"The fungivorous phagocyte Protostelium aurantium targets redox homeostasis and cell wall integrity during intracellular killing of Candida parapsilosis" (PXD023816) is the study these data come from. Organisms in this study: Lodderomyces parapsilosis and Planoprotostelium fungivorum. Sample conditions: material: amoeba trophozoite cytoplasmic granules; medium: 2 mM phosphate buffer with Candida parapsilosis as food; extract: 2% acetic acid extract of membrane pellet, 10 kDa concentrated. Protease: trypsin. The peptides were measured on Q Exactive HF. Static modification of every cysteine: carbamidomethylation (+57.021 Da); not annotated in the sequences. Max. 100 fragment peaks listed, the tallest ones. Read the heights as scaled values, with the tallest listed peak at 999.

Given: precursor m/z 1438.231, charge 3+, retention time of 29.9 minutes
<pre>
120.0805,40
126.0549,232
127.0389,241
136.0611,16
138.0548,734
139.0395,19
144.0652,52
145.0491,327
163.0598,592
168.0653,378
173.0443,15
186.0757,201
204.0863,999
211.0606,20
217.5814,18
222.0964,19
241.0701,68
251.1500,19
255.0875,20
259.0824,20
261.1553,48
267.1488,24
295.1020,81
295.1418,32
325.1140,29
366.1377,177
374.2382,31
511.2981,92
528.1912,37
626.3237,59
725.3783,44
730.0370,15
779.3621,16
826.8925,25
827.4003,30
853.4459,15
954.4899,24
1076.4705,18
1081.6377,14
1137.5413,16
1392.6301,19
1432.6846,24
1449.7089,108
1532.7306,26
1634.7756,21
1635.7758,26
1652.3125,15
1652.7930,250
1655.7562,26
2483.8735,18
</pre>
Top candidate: FFNSTQVDHLNK carrying about 2861 Da of N-glycan of unsettled composition, taking the precursor as the M+2 isotope peak
Estimated probability: 90%
Labelled peaks:
204.0863	ox HexNAc
138.0548	ox HexNAc fragment
168.0653	ox HexNAc-2H2O
1652.7930	Y1
186.0757	ox HexNAc-H2O
366.1377	ox HexHexNAc
1449.7089	Y0
511.2981	y4
626.3237	y5
144.0652	ox HexNAc fragment
261.1553	y2
120.0805	imm. F
528.1912	ox Hex2HexNAc
295.1418	b2
374.2382	y3
827.4003	Y1^2+ 13C
826.8925	Y1^2+
267.1488	a2
954.4899	y8
251.1500	HL internal
1076.4705	b9
853.4459	y7